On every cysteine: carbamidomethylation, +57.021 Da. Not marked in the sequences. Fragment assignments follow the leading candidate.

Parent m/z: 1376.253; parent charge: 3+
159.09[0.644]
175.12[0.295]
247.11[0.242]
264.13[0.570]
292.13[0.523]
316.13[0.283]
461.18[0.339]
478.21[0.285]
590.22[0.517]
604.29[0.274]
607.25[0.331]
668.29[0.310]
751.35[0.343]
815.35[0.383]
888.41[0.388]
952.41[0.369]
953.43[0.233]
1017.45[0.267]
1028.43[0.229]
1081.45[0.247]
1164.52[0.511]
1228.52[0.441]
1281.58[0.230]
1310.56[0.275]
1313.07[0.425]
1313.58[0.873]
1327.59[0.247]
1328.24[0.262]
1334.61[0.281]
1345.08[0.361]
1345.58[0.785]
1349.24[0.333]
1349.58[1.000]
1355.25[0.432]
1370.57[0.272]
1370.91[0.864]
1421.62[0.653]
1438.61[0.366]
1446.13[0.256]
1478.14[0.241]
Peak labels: 175.12 (y1 +R), 668.29 (y5), 815.35 (y6 +F), 952.41 (y7 +H), 1081.45 (y8 +E), 1228.52 (y9 +F), 1327.59 (y10 +V), 292.13 (b2 +QY), 478.21 (b3 +W), 607.25 (b4 +E), 1310.56 (b9), 1438.61 (b10 +Q), 604.29 (y5-CH4SO), 751.35 (y6-CH4SO), 888.41 (y7-CH4SO), 1017.45 (y8-CH4SO), 1164.52 (y9-CH4SO), 461.18 (b3-NH3), 590.22 (b4-NH3), 264.13 (a2), 1370.57 (precursor-NH3+++), 316.13 (WE internal), 159.09 (immonium W), 1370.91 (precursor-NH3+++ iso1)
Interpretation: QYWEYQFQHQPSQEECEGSSLSAVFEHFAM[Oxidation]M[Oxidation]QR (confidence 90%)
PTMs: oxidation on M30 and oxidation on M31 | Elemental formula: C180H252N48O59S3 | Calculated monoisotopic mass: 4125.7356 Da | Intensity explained: 58% | Cleavages seen: 12 of 32 | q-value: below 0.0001 | Precursor neutral mass: 4125.737 Da | Order not shown by the fragments: Q1-Y2, Y5-H9, P11-A23, A29-Q32

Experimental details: Sample species: Homo sapiens. The study asks how the expression level of the dominant keratin 14 R125P mutation, which causes epidermolysis bullosa simplex, reshapes the adhesome and matrisome. Integrin adhesion complexes were isolated from isogenic human keratinocyte lines expressing defined ratios of wild-type and mutant K14 and quantified by label-free spectral-count proteomics. Sample details: material: integrin adhesion complexes from keratinocytes; time: 72 h culture; extract: DTBP-crosslinked integrin adhesion complex isolation, in-gel trypsin digestion. Proteins were digested with trypsin. These spectra were measured on Q Exactive HF.